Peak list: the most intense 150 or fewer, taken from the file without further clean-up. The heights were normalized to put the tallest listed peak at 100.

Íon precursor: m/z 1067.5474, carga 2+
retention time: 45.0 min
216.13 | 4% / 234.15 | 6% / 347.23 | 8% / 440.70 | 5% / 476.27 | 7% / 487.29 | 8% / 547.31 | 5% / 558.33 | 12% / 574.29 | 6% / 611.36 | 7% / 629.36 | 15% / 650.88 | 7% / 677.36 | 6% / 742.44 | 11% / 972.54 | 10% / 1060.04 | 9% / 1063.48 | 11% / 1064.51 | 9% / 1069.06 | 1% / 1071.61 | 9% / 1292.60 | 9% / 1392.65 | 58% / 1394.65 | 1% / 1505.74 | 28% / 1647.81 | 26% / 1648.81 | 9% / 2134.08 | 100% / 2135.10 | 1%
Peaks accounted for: 234.15: y2 +SK, 347.23: y3 +L, 476.27: y4 +E, 547.31: y5 +A, 1063.48: y10, 1392.65: y13 +TEV, 1505.74: y14 +L, 1647.81: y16 +AA, 487.29: b5, 558.33: b6 +A, 629.36: b7 +A, 742.44: b8 +L, 972.54: b10 +TE, 1071.61: b11 +V, 216.13: y2-H2O, 611.36: b7-H2O, 2134.08: p, 1648.81: y16 M+1, 2135.10: p M+1
Interpretation: KTSAVAALTEVNSADEAELSK
Confidence: high
Molecular formula: C89H152N24O36
Monoisotopic mass: 2133.0801 Da
Share of listed intensity explained: 87%
Measured neutral mass: 2133.080 Da
Order taken from the database: K1-V5, T9-E10, N12-E16, S20-K21

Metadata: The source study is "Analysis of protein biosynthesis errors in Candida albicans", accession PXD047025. The sample is from Candida albicans. Sample conditions: strain: T0; genotype: wild type; material: cells; medium: YPD; time: exponential phase (OD 1.0-1.5). Digestion: trypsin. Instrument = Q Exactive.